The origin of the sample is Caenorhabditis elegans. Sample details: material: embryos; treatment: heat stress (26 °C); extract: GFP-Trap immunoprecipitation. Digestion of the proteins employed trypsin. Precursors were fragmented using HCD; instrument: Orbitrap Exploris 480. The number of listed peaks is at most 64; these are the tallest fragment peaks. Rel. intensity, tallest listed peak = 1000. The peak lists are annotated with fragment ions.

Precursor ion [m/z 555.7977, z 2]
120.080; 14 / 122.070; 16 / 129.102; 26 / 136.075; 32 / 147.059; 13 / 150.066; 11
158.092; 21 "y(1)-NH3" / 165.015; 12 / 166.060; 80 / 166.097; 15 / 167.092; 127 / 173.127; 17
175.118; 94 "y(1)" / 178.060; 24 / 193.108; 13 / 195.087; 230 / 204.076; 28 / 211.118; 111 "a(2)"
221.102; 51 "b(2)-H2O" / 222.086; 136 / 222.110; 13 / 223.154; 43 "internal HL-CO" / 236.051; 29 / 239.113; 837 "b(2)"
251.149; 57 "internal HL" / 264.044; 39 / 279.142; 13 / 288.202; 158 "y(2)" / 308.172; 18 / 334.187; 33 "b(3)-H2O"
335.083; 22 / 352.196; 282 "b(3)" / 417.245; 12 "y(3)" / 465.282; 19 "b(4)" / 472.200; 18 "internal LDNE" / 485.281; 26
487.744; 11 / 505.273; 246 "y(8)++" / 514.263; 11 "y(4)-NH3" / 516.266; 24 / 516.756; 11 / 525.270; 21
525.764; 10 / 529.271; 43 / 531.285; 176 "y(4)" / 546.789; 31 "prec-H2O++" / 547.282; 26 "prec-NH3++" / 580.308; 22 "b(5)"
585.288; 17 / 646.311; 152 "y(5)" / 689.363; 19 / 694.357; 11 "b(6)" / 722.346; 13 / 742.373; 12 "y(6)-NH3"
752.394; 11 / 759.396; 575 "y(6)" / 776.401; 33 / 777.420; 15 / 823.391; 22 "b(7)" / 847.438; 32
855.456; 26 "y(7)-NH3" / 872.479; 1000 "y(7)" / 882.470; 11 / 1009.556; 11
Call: THLLDNEIR (confident)
Elemental formula: C47H79N15O16 | Calculated mass: 1109.5829 Da | Mass error: -1.9 ppm | Share of listed intensity explained: 77% | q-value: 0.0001 | Source protein: 26S protease regulatory subunit 6A (rpt-5, O76371) | Residues: 38-46 | Taxon: Caenorhabditis elegans | Precursor neutral mass: 1109.581 Da | Order not shown by the fragments: none